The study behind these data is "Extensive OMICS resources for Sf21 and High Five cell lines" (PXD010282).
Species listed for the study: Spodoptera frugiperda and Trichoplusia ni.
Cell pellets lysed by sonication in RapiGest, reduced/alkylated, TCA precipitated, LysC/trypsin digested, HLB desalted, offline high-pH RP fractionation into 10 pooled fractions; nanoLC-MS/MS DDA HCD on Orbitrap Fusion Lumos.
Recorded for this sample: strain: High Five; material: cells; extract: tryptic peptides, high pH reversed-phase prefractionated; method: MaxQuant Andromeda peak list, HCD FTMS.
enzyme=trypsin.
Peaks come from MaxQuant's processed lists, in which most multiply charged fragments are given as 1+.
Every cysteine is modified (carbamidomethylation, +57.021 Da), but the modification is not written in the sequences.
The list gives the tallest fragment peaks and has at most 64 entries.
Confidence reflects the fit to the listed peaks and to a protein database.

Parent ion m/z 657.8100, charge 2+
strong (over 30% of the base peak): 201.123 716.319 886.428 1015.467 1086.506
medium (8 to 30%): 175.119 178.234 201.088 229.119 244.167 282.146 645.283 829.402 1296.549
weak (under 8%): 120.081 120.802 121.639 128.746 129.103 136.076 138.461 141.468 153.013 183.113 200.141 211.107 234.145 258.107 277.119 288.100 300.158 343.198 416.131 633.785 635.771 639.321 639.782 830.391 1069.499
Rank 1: EVAEGLACFYR (confidence 0.99)
Error: -1.5 ppm
Bond coverage: 7 of 10
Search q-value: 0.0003
Neutral mass: 1313.605 Da
Order not fixed by the main ion series: E1-V2, C8-Y10
Interpreted peaks:
120.081: imm(F)
136.076: imm(Y)
175.119: y1
201.088: int. AE
201.123: a2
211.107: b2-18
229.119: b2
258.107: int. AEG
282.146: b3-18
300.158: b3
645.283: y4
716.319: y5
829.402: y6
886.428: y7
1015.467: y8
1086.506: y9